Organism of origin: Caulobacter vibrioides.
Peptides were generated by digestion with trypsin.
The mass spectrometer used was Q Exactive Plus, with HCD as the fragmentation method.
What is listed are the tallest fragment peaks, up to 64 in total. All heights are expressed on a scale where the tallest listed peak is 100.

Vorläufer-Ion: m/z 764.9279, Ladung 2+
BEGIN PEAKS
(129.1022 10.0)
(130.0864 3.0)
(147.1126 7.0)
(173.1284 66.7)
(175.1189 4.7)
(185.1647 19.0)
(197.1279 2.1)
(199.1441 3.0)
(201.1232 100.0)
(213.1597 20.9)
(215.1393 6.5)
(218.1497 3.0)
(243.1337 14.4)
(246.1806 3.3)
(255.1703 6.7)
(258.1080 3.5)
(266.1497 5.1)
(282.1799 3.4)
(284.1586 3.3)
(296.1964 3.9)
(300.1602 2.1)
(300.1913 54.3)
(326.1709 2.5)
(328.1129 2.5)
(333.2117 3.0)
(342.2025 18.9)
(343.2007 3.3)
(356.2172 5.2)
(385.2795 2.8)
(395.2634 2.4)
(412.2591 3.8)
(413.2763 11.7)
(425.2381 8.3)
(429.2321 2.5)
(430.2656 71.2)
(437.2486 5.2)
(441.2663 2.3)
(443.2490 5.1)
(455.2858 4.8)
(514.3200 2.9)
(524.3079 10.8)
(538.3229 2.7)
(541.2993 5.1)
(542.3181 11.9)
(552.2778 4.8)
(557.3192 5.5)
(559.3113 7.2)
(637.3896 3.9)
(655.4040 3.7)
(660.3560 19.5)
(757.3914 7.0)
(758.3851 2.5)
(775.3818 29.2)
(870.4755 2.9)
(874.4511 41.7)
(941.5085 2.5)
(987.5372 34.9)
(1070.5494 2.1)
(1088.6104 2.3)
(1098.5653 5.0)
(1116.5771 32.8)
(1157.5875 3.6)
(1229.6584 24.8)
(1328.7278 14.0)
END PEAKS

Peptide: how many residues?
Length: 14 residues.

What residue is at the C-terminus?
K (lysine).

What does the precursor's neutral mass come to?
Multiplying (m/z − 1.00728) by 2 gives a neutral mass of 1527.841 Da.

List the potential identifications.
TVVLEIVDTEPSVK, probability 0.99

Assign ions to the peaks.
201.1232 is b2, 430.2656 is y4, 173.1284 is a2, 300.1913 is b3, 874.4511 is y8, 987.5372 is y9, 1116.5771 is y10, 775.3818 is y7, 1229.6584 is y11, 213.1597 is int. VL, 660.3560 is y6, 185.1647 is int. VL-CO, 342.2025 is int. VLE, 243.1337 is int. LE, 1328.7278 is y12, 542.3181 is b5, 413.2763 is b4, 524.3079 is b5-H2O, 129.1022 is y1-H2O, 559.3113 is y5, 147.1126 is y1, 215.1393 is int. LE-CO, 356.2172 is int. LEI, 541.2993 is y5-H2O, 266.1497 is int. PSV-H2O, 1098.5653 is y10-H2O, 455.2858 is int. VLEI, 637.3896 is b6-H2O, 412.2591 is y4-H2O, 655.4040 is b6, 282.1799 is b3-H2O, 246.1806 is y2, 284.1586 is int. PSV, 199.1441 is int. VV, 130.0864 is y1-NH3, 333.2117 is y3, 514.3200 is a5, 385.2795 is a4, 429.2321 is int. IVDT, 395.2634 is b4-H2O

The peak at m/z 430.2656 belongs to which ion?
m/z 430.2656 is labelled y4, which refers to the last 4 residues (PSVK), charge 1+.

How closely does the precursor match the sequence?
Against the calculated m/z of 764.9271, the error is +1.1 ppm.

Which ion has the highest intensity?
m/z 201.1232 represents b2, namely the first 2 residues (TV), charge 1+.

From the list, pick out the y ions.
y1, y2, y3, y4, y5, y6, y7, y8, y9, y10, y11 and y12.